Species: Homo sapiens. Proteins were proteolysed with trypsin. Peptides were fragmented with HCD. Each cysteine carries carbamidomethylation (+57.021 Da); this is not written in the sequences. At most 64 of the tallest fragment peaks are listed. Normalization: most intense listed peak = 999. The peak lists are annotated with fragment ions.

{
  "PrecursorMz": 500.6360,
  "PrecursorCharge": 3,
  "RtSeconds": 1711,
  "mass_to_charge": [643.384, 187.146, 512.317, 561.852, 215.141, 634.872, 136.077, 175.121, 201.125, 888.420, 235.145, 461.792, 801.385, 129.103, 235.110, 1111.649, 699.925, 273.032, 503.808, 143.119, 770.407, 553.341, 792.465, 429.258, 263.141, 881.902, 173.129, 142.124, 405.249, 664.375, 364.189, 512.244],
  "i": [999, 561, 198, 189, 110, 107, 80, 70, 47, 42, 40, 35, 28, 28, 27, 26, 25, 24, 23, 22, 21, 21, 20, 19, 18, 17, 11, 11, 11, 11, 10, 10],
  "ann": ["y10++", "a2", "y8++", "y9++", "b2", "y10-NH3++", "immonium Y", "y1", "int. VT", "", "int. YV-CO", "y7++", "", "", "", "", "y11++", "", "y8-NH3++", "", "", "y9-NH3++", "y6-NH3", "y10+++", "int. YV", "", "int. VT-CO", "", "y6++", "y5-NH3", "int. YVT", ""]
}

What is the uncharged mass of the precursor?
Result 1498.886 Da; calc: (m/z − 1.00728) × 3.

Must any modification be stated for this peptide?
No, nothing to report.

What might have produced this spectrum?
1. TIYVTLKVNHRR: 0.99